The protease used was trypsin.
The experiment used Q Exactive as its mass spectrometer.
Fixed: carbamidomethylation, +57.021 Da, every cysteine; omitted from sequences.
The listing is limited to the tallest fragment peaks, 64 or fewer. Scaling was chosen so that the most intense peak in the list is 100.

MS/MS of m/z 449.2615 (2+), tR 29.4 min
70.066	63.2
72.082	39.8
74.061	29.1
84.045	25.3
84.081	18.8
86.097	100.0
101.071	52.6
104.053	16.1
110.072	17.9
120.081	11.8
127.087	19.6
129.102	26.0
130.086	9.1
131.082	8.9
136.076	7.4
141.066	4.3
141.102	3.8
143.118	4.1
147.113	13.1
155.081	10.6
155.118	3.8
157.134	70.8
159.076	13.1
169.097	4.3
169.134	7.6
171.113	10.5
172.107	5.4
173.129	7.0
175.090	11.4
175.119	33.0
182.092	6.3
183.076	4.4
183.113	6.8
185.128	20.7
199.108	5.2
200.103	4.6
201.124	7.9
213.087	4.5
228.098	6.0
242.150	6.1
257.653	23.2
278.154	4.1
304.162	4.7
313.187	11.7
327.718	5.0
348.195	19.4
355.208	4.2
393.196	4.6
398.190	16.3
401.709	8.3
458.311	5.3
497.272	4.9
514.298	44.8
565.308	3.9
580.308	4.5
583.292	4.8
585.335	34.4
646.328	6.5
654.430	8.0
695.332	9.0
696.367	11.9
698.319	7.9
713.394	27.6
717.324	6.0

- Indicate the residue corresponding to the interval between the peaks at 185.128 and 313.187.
  The interval measures 128.059 and matches glutamine (Q), residue mass 128.059.

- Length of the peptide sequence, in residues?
  The peptide is 8 residues long.

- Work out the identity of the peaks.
  y1 175.119 | y2 304.162 | y4 514.298 | y4++ 257.653 | y5 585.335 | y6 713.394 | b2 185.128 | b3 313.187 | y4-NH3 497.272 | y6-NH3 696.367 | y6-H2O++ 348.195 | a2 157.134 | internal AP-CO 141.102 | internal AP 169.097 | internal QA-CO 172.107 | internal QA 200.103 | internal LQ 242.150 | imm. P 70.066 | imm. E-H2O 84.045 | imm. L/I 86.097 | imm. Q 101.071

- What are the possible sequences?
  ALQAPLER, probability 98%